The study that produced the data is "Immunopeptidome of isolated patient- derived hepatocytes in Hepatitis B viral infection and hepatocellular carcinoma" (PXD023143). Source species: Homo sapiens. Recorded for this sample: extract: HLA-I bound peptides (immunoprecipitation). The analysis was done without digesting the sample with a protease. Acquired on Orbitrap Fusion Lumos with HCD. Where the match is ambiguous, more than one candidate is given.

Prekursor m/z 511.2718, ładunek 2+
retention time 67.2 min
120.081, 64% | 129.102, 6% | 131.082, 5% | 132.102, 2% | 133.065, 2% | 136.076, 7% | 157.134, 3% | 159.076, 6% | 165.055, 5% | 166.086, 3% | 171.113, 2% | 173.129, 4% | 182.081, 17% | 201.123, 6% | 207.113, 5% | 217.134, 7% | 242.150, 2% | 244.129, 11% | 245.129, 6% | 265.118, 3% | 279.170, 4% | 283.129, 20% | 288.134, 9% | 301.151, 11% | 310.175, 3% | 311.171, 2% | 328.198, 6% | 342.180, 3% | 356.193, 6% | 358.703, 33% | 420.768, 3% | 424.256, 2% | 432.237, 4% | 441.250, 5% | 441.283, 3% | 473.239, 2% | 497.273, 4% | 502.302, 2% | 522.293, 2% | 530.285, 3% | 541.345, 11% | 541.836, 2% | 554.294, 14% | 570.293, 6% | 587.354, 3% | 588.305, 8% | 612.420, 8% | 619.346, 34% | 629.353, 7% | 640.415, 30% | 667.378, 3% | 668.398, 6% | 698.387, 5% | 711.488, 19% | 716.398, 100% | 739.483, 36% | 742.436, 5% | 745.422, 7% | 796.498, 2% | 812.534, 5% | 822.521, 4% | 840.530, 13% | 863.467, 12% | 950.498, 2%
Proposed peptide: ASFPPFVEK, near certain, 99%
Modifications: none
Precursor error: +1.0 ppm
Matched intensity: 50%
Backbone bonds with an ion: 5 of 8
Protein: Platelet glycoprotein 4 (CD36, P16671)
Species: Homo sapiens
Annotated peaks:
y4: 522.293
y5: 619.346
y5^2: 310.175
y6: 716.398
y6^2: 358.703
y7: 863.467
y7^2: 432.237
y8: 950.498
b2: 159.076
y1-18: 129.102
y6-18: 698.387
b3-18: 288.134
a2: 131.082
int FP-28: 217.134
int FP: 245.129
int FPP: 342.180
int PPFV: 441.250
int PFVE: 473.239
int PPFVE: 570.293
imm. F: 120.081